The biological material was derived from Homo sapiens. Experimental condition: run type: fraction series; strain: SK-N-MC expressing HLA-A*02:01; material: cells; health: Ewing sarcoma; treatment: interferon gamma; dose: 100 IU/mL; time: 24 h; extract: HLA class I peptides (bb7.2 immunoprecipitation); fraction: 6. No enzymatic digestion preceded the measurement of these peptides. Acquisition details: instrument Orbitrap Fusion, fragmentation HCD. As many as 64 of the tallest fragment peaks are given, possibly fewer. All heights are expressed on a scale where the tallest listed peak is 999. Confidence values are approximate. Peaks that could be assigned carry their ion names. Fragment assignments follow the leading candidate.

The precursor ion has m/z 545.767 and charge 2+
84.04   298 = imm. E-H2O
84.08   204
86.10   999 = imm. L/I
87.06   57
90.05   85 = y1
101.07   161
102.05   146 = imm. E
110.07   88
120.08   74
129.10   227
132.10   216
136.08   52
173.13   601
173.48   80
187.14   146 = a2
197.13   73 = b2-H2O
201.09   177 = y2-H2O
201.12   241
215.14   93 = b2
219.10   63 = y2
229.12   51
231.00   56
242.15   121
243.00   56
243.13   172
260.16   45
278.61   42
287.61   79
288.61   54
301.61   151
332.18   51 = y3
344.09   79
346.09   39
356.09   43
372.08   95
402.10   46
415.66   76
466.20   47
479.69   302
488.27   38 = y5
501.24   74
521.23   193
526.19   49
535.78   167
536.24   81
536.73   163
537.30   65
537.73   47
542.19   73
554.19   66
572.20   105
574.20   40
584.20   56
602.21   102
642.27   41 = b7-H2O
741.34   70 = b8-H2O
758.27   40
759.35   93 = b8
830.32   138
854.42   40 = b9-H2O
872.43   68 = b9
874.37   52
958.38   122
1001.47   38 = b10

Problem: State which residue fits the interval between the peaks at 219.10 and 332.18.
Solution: The residue matching the gap of 113.08 is leucine or isoleucine (L/I), residue mass 113.08.

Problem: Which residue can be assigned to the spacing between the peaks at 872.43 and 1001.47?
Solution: The match is glutamate (E): gap 129.04, residue mass 129.04.

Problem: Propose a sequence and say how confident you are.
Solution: TLDDGTGVLEA 99%

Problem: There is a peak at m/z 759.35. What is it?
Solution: Peak at m/z 759.35, assigned b8: the first 8 residues (TLDDGTGV), charge 1+.

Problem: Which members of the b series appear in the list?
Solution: b2, b8, b9 and b10.

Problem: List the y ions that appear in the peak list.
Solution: y1, y2, y3 and y5.

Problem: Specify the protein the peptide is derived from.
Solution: Protection of telomeres protein 1 (POT1, Q9NUX5), residues 547 to 557.